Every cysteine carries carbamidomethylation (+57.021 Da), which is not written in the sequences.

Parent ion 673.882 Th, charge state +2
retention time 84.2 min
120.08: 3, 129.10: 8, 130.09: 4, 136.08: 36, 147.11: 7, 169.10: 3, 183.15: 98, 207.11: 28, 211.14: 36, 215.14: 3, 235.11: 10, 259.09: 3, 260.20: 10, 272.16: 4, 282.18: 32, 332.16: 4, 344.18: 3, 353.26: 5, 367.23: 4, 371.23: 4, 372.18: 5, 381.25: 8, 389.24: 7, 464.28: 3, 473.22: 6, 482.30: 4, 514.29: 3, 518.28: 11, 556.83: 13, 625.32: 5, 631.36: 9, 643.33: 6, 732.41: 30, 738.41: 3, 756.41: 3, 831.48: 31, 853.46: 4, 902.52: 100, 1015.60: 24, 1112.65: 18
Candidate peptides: {"YAPIAVTIEELK": "99%"}
Mods: none
Calculated monoisotopic mass: 1345.7493 Da
Explained intensity: 93%
Backbone bonds with an ion: 10 of 11
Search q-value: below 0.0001
Neutral mass: 1345.749 Da
Identified fragments: 147.11: y1, 260.20: y2, 389.24: y3, 518.28: y4, 631.36: y5, 732.41: y6, 831.48: y7, 902.52: y8, 1015.60: y9, 1112.65: y10, 556.83: y10++, 235.11: b2, 332.16: b3, 129.10: y1-H2O, 130.09: y1-NH3, 371.23: y3-H2O, 207.11: a2, 169.10: AP internal, 183.15: PI-CO internal, 211.14: PI internal, 215.14: TI internal, 259.09: EE internal, 272.16: AVT internal, 282.18: API internal, 344.18: TIE internal, 372.18: IEE internal, 381.25: PIAV internal, 473.22: TIEE internal, 482.30: PIAVT internal, 136.08: immonium Y

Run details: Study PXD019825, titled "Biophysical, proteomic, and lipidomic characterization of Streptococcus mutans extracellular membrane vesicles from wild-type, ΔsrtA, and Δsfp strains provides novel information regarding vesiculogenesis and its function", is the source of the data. Species of origin: Streptococcus mutans serotype C. Experimental condition: material: cytoplasmic membrane; medium: Terleckyj defined medium; genotype: srtA deletion. Enzyme: trypsin. The experiment used Q Exactive HF as its mass spectrometer.